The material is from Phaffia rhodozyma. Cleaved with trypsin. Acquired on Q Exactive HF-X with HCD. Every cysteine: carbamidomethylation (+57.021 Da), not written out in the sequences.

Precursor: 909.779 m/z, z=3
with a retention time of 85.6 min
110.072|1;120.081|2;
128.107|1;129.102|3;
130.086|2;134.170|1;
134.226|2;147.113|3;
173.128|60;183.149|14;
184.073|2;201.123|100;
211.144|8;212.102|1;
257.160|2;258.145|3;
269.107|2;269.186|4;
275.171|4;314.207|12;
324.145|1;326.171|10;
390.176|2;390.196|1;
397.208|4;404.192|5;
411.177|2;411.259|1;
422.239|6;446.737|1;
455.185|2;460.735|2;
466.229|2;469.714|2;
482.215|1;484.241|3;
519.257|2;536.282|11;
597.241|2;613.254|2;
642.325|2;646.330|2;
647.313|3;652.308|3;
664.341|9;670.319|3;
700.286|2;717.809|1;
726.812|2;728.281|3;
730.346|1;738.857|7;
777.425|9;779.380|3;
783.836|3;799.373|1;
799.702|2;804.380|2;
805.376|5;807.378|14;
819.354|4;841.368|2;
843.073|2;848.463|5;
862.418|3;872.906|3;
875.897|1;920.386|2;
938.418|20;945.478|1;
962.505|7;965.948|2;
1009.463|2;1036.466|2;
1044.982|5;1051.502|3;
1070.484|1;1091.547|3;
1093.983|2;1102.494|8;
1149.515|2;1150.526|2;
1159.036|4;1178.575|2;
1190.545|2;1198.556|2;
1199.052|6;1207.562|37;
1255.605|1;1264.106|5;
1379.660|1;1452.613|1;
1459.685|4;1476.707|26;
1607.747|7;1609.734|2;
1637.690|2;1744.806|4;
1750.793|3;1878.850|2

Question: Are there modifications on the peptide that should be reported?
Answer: Modifications to report: none.

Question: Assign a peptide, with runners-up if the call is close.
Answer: TVIPLDASWHMPNSSENALQNFQK (confidence 0.99)

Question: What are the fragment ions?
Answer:
- 110.07: H immonium
- 120.08: F immonium
- 129.10: y1-H2O
- 130.09: y1-NH3
- 147.11: y1
- 173.13: a2
- 183.15: int IP-CO
- 201.12: b2
- 211.14: int IP
- 212.10: int PN
- 257.16: y2-H2O
- 258.15: y2-NH3
- 269.11: int HM
- 275.17: y2
- 314.21: b3
- 324.15: int WH
- 326.17: int PLD
- 390.18: int QNF
- 397.21: int PLDA
- 411.18: int SWH
- 411.26: b4
- 422.24: y3
- 455.19: int WHM
- 482.22: int ASWH
- 484.24: int PLDAS
- 519.26: y4-NH3
- 536.28: y4
- 647.31: y5-NH3
- 664.34: y5
- 670.32: int PLDASW
- 730.35: y13-NH3^2
- 738.86: y13^2
- 777.43: y6
- 804.38: y14^2
- 805.38: y21^3
- 843.07: y22^3
- 848.46: y7
- 872.91: y15^2
- 945.48: y8-NH3
- 962.51: y8
- 965.95: y16^2
- 1009.46: y17^2
- 1036.47: y18-NH3^2
- 1044.98: y18^2
- 1091.55: y9
- 1093.98: y19-NH3^2
- 1102.49: y19^2
- 1150.53: y20-NH3^2
- 1159.04: y20^2
- 1178.58: y10
- 1198.56: y21-H2O^2
- 1199.05: y21-NH3^2
- 1207.56: y21^2
- 1264.11: y22^2
- 1379.66: y12
- 1459.69: y13-NH3
- 1476.71: y13
- 1607.75: y14
- 1744.81: y15